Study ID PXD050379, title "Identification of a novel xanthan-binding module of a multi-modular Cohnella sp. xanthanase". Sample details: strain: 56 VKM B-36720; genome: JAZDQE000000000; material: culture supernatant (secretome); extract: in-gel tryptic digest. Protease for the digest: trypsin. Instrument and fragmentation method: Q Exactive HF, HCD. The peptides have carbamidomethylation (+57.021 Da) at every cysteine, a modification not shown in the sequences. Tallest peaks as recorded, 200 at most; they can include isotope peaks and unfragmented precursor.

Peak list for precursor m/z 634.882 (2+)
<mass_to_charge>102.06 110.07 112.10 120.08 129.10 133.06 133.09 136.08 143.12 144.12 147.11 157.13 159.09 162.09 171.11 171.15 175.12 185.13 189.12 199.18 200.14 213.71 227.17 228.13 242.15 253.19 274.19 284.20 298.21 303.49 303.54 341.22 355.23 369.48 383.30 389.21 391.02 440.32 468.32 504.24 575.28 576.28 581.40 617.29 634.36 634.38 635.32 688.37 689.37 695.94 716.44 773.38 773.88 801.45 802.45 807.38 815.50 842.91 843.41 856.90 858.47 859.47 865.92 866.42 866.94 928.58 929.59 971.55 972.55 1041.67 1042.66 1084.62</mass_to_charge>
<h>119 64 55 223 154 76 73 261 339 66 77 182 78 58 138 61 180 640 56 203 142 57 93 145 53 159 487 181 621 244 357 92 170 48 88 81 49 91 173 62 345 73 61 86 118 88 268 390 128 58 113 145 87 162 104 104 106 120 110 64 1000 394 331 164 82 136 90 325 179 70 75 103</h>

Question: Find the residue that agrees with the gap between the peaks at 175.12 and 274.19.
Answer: Difference 99.07, in line with valine (V) (residue mass 99.07).

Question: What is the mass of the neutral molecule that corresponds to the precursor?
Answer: Computed: 1267.749 Da. Method: (m/z − 1.00728) × 2.

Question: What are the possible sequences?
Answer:
#1 LALLGLIADDVR, probability 99%

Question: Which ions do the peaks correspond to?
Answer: 175.12 y1; 274.19 y2; 389.21 y3; 504.24 y4; 575.28 y5; 688.37 y6; 801.45 y7; 858.47 y8; 971.55 y9; 185.13 b2; 298.21 b3; 468.32 b5; 581.40 b6; 157.13 a2; 440.32 a5; 143.12 internal LG-CO; 171.11 internal LG; 199.18 internal LL-CO; 227.17 internal LL; 284.20 internal LLG; 355.23 internal ALLG; 144.12 internal LG-CO isotope; 576.28 y5 isotope; 689.37 y6 isotope; 802.45 y7 isotope; 859.47 y8 isotope; 972.55 y9 isotope

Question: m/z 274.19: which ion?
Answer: mz=274.19; ion=y2; description=the last 2 residues (VR), charge 1+